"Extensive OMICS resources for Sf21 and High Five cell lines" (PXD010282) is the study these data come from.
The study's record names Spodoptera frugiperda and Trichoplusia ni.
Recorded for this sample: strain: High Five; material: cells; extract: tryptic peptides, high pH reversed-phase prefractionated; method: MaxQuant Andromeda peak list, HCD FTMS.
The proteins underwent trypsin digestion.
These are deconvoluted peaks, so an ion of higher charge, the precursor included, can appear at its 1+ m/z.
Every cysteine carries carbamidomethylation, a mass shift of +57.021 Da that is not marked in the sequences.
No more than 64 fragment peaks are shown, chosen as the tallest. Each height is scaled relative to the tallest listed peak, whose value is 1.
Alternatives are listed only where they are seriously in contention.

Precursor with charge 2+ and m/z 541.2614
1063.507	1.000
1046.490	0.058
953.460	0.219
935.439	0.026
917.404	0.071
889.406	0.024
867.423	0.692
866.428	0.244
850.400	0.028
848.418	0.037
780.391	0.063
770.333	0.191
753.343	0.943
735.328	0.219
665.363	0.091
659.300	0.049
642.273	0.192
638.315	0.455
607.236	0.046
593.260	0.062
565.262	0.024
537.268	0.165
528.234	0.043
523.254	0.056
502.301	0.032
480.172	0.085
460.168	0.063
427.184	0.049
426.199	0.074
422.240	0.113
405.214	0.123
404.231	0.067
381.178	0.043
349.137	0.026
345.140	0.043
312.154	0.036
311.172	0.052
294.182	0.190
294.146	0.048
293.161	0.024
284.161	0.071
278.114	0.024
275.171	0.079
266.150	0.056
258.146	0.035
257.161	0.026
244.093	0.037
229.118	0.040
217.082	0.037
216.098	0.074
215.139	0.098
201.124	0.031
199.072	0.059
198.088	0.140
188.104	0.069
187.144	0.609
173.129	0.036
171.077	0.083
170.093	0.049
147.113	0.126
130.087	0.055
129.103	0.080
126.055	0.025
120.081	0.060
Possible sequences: {"QSIDTDQFK": "99%"}
Modified residues: none
Chemical formula: C46H72N12O18
Calculated mass: 1080.5088 Da
Error: -0.5 ppm
Bond coverage: 8 of 8
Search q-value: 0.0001
From protein: Leukotriene A-4 hydrolase isoform X1 (LOC113504874, A0A7E5WQX7)
Protein positions: 460-468
Observed mass: 1080.508 Da
Explained peaks: 147.113: y1; 294.182: y2; 422.240: y3; 537.268: y4; 638.315: y5; 753.343: y6; 866.428: y7; 953.460: y8; 216.098: b2; 129.103: y1-18; 130.087: y1-17; 404.231: y3-18; 405.214: y3-17; 735.328: y6-18; 848.418: y7-18; 198.088: b2-18; 199.072: b2-17; 311.172: b3-18; 312.154: b3-17; 426.199: b4-18; 427.184: b4-17; 528.234: b5-17; 642.273: b6-18; 770.333: b7-18; 917.404: b8-18; 188.104: a2; 173.129: SI-28 internal; 201.124: SI internal; 217.082: DT internal; 229.118: ID internal; 244.093: DQ internal; 345.140: TDQ internal; 460.168: DTDQ internal; 120.081: imm F